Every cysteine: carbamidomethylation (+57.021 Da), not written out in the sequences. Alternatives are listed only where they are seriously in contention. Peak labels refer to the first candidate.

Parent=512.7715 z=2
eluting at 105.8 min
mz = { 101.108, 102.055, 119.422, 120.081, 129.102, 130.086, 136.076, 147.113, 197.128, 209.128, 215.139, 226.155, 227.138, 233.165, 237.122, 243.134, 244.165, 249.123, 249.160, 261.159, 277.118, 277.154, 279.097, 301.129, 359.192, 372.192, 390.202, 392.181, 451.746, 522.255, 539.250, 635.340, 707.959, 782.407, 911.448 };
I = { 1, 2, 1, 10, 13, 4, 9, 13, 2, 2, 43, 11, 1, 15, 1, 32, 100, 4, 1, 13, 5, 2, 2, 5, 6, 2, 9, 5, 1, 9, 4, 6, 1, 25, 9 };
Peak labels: y(1)+ 147.113 | y(2)+ 244.165 | y(3)+ 359.192 | y(4)+ 522.255 | y(5)+ 635.340 | y(6)+ 782.407 | y(7)+ 911.448 | b(2)+ 243.134 | b(3)+ 390.202 | y(1)-H2O+ 129.102 | y(1)-NH3+ 130.086 | y(2)-H2O+ 226.155 | y(2)-NH3+ 227.138 | b(3)-H2O+ 372.192 | a(2)+ 215.139 | int. FL-CO 233.165 | int. EF-CO 249.123 | int. LY-CO 249.160 | int. FL 261.159 | int. EF 277.118 | int. LY 277.154 | int. YD 279.097 | int. LYD 392.181 | int. FLYD 539.250 | imm K 101.108 | imm E 102.055 | imm F 120.081 | imm Y 136.076
Ranking:
#1 LEFLYDPK (prob. 99%)
PTMs: none | Elemental formula: C50H73N9O14 | Mass error: +0.7 ppm | Matched intensity: 96% | Neutral mass: 1023.528 Da | Order not fixed by the main ion series: none

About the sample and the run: Sample origin: Nautilia sp. PV-1. Experimental condition: strain: PV-1; material: cells; genome: NZ_CP026530. Proteolysis: trypsin. Note that the instrument was Q Exactive HF.